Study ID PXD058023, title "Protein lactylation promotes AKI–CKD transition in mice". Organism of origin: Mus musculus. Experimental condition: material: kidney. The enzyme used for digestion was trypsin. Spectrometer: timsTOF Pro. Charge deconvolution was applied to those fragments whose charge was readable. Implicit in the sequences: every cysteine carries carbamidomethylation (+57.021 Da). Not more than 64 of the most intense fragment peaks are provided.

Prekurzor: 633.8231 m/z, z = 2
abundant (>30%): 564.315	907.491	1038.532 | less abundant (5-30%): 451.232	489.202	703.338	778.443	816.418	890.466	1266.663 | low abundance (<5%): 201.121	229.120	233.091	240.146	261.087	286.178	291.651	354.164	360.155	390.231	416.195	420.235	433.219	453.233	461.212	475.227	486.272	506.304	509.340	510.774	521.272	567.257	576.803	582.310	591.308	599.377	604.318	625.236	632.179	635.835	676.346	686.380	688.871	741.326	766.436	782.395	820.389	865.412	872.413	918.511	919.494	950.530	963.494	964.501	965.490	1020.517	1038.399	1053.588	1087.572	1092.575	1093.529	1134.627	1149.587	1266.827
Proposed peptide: DIMEK[hydroxyisobutyryl]LFER, probability 90%
PTMs: hydroxyisobutyrylation on K5
Formula: C56H91N13O18S
Error: -0.7 ppm
Cleavages seen: 6 of 8
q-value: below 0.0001
Taxon: Mus musculus
Peak assignments: y7 = 1038.532, y6 = 907.491, y4 = 564.315, y5 = 778.443, y3 = 451.232, b4 = 489.202, b5 = 703.338, b6 = 816.418, y6-NH3 = 890.466, b3 = 360.155, a2 = 201.121, y7-H2O = 1020.517, y3-H2O = 433.219, int. MEK[hydroxyisobutyryl] = 475.227, b7 M+1 = 964.501, b7 = 963.494, b2 = 229.120